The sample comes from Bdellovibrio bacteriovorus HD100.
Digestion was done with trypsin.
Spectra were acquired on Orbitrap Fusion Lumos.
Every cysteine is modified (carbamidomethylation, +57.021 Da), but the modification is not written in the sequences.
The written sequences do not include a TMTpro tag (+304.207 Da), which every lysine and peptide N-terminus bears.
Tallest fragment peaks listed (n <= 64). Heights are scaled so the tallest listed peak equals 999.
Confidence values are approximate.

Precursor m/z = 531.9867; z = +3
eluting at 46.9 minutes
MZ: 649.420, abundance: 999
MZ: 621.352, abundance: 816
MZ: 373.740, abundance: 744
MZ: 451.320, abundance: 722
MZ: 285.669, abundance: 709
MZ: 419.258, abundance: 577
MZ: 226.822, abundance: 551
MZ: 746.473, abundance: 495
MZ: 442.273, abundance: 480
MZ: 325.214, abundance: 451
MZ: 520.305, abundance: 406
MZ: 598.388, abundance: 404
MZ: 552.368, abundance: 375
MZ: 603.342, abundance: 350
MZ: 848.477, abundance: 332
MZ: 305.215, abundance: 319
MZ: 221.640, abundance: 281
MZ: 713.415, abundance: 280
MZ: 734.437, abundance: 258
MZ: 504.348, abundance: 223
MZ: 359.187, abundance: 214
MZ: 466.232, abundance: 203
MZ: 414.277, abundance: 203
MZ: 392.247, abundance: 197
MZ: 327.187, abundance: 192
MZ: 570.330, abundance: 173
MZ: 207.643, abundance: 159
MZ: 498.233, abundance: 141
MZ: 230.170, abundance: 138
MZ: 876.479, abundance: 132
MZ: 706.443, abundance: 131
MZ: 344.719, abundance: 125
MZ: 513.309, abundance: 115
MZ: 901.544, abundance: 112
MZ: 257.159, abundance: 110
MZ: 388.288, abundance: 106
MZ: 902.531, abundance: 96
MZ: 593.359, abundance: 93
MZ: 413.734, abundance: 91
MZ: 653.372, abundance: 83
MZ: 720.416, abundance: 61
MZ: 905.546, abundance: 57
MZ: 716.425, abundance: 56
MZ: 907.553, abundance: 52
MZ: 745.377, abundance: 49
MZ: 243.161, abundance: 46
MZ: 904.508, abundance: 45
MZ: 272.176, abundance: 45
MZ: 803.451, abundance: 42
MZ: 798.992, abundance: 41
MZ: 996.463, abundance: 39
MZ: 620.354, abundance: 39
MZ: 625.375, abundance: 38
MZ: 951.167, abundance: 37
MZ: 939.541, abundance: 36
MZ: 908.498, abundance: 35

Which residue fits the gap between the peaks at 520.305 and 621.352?
The interval measures 101.047 and matches threonine (T), residue mass 101.048.

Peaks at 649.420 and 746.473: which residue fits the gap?
The distance between the peaks is 97.053, which fits the residue mass of proline (P), 97.053.

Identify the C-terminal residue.
Lysine, i.e. K.

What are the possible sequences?
  SQTINPPTK | 0.99

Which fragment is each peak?
305.215 (whole tag), 325.214 (y3++), 373.740 (y4++), 392.247 (b1), 451.320 (y1), 520.305 (b2), 552.368 (y2), 593.359 (a3), 603.342 (b3-H2O), 621.352 (b3), 649.420 (y3), 706.443 (a4), 716.425 (b4-H2O), 734.437 (b4), 746.473 (y4), 848.477 (b5)

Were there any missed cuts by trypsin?
Missed sites: 0.

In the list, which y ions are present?
y1, y2, y3 and y4.